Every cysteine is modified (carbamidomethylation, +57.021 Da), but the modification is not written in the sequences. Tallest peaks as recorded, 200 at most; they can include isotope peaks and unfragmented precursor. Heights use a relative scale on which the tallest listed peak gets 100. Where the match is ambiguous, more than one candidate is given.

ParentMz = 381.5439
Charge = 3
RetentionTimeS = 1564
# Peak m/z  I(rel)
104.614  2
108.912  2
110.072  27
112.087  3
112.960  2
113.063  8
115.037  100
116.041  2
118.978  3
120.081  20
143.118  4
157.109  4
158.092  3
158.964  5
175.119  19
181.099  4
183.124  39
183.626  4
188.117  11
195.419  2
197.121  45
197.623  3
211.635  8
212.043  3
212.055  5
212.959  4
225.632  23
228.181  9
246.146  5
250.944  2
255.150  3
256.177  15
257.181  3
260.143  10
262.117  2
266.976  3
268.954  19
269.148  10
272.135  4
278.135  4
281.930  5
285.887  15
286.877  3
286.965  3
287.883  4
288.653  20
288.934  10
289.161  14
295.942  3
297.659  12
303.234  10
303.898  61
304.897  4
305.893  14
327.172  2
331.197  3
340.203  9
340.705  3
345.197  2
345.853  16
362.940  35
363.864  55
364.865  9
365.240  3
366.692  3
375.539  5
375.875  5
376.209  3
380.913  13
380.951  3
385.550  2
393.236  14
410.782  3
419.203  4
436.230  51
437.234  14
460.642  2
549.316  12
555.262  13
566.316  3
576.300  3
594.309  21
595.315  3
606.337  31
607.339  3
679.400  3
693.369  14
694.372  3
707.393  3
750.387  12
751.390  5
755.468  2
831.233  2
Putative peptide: RVHGSGLFNR - 99%
Modifications: none; Molecular formula: C49H79N19O13; Calculated monoisotopic mass: 1141.6105 Da; Precursor error: -0.5 ppm; Matched intensity: 47%; Protein: Polyribonucleotide nucleotidyltransferase (pnp, P72659); Protein positions: 346-355; Species: Synechocystis sp.; Neutral mass: 1141.610 Da; Order not fixed by the main ion series: R1-V2
Peak identities:
436.230  y3
197.121  b3(2+)
606.337  y5
110.072  Imm-H
225.632  b4(2+)
594.309  b6
120.081  b2-17(2+)
288.653  b6-18(2+)
175.119  y1
256.177  b2
437.234  y3+i
693.369  y6
289.161  y2
393.236  b3
297.659  b6(2+)
549.316  y4
750.387  y7
188.117  b3-18(2+)
260.143  b5-18(2+)
269.148  b5(2+)
228.181  a2
751.390  y7+i
375.875  precursor-18(3+)+i
375.539  precursor-18(3+)
272.135  y2-17
419.203  y3-17
157.109  y1-18
595.315  b6+i
158.092  y1-17
112.087  Imm-R-17
376.209  precursor-18(3+)+2i
607.339  y5+i
566.316  a6
366.692  y7-18(2+)
197.623  b3(2+)+i
694.372  y6+i
679.400  a7
707.393  b7
576.300  b6-18
257.181  b2+i
365.240  a3
345.197  b7-18(2+)
262.117  int FN

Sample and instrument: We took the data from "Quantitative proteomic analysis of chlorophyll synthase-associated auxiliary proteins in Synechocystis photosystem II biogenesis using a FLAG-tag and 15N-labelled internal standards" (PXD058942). The sample was taken from Synechocystis sp. PCC 6803. Recorded for this sample: strain: FLAG-ChlG/ΔchlG/ΔhliC; genotype: FLAG-tagged ChlG, chlG deletion, hliC knockout; material: thylakoid membranes; treatment: high light (300 µmol photons m-2 s-1); time: 2 h high light; medium: BG11; extract: anti-FLAG pulldown of FLAG-ChlG complexes. Enzymatic digestion was performed using trypsin. Spectrometer: Q Exactive HF.